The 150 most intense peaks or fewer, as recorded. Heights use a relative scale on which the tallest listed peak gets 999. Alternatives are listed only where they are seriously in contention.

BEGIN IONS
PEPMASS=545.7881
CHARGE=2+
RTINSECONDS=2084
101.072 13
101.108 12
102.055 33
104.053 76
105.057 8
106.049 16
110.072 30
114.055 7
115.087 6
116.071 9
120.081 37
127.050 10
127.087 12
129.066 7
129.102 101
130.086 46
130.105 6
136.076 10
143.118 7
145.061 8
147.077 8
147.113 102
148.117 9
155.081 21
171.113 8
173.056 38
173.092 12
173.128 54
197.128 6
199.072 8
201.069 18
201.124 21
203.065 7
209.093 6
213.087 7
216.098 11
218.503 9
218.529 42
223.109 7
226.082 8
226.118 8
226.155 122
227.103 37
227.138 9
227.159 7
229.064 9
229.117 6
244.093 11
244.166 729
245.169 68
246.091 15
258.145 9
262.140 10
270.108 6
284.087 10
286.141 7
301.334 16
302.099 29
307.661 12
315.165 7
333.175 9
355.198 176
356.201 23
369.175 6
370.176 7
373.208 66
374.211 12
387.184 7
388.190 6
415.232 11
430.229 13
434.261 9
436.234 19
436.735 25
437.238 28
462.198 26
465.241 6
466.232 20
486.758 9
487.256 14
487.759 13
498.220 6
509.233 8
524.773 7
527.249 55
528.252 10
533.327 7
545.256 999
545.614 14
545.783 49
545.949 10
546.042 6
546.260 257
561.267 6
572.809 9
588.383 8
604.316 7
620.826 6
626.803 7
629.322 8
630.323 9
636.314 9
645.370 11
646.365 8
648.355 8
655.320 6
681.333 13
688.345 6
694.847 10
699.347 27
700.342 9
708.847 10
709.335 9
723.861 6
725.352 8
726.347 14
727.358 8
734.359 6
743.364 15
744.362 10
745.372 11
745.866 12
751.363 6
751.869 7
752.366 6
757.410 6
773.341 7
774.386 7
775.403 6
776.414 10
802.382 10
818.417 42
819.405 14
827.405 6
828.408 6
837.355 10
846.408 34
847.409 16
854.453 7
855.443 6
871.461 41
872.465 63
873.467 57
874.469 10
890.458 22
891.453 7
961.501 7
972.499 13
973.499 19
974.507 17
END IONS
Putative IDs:
#1 SLNQDVTSVK | probable, 90%
PTMs: none
Chemical formula: C45H79N13O18
Error: -4.5 ppm
Matched intensity: 9%
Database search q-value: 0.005
Protein match: Serine/threonine-protein kinase WNK3 (Wnk3, Q80XP9)
Position in protein: 667-676
Order not shown by the fragments: S1-L2, T7-V9
Peaks accounted for: 101.072 (immonium Q); 101.108 (immonium K); 129.102 (y1-H2O); 130.086 (y1-NH3); 130.105 (y1-H2O 13C); 147.113 (y1); 148.117 (y1 13C); 173.128 (a2); 201.124 (b2); 315.165 (b3); 434.261 (y4); 533.327 (y5); 648.355 (y6); 776.414 (y7); 890.458 (y8)

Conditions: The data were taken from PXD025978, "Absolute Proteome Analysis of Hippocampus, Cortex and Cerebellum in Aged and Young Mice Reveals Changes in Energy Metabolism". Sample origin: Mus musculus. The sample: strain: C57BL/10J; extract: SDS lysate, MED FASP LysC and trypsin digest. Protease for the digest: trypsin. Which instrument and fragmentation? Q Exactive HF and HCD.